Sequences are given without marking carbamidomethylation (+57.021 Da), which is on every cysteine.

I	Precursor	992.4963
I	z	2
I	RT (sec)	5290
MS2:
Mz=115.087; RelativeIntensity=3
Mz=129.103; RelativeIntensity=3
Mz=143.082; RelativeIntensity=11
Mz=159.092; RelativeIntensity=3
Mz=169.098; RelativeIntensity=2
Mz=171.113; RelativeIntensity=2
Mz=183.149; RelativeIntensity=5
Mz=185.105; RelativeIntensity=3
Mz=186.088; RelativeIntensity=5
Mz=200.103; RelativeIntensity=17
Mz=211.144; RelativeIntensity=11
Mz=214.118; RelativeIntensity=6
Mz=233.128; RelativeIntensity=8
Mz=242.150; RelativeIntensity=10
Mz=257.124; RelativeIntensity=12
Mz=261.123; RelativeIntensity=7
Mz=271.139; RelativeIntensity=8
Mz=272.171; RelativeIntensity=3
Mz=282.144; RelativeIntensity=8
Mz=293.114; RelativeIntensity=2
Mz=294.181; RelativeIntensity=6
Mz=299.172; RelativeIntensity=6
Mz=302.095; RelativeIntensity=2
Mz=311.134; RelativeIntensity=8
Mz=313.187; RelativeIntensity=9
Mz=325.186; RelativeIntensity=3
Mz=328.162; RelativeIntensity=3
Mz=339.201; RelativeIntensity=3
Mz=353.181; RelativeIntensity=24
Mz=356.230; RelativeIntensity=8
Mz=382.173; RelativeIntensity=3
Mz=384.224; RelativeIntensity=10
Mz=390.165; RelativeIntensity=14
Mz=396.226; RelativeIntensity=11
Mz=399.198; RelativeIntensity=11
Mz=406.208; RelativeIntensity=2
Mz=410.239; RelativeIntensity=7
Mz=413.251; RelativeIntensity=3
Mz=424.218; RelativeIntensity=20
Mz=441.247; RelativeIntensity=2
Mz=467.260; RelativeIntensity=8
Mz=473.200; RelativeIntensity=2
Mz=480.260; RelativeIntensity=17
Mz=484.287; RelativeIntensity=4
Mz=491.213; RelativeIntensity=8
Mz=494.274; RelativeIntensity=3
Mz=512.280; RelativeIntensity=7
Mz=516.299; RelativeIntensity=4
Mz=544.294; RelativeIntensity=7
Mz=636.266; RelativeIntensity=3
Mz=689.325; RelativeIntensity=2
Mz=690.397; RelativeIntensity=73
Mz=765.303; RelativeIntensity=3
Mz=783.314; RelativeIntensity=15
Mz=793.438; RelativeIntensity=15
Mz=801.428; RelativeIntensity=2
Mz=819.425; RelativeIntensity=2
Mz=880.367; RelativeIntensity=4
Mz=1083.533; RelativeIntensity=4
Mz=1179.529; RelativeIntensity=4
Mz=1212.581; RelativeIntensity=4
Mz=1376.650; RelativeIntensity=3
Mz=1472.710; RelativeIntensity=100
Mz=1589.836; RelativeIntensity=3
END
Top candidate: AAAQGLPYETYEPLWFK, probability 98%
PTMs: none; Molecular formula: C96H134N20O26; Precursor mass error: +0.1 ppm; Bond coverage: 8 of 16; From protein: Oxysterol-binding protein 1 isoform X1 (LOC408952, A0A7M7GR77); Measured neutral mass: 1982.978 Da; Residues whose order the peaks leave open: Q4-G5, P7-Y8, E9-E12, P13-L14, F16-K17
Labelled peaks:
115.09,a2
129.10,y1-H2O
143.08,b2
159.09,immonium W
171.11,int(GL)
183.15,int(LP-CO)
186.09,int(QG)
200.10,int(AQ)
211.14,int(LP)
214.12,b3
233.13,int(PY-CO)
257.12,int(AQG)
261.12,int(PY)
271.14,int(AAQ)
293.11,int(YE)
294.18,y2
299.17,int(QGL)
328.16,int(AAQG)
382.17,b5-NH3
390.17,int(PYE)
396.23,int(QGLP)
399.20,b5
480.26,y3
484.29,a6
491.21,int(PYET)
494.27,b6-H2O
512.28,b6
544.29,int(PLWF)
690.40,y5
783.31,int(PYETYE)
801.43,y6-H2O
1212.58,y9
1472.71,y11

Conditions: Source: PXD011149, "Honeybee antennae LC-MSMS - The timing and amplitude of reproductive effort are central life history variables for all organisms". The sample under study is from Apis mellifera. The peptides come from proteins digested with trypsin. Data acquired on Q Exactive.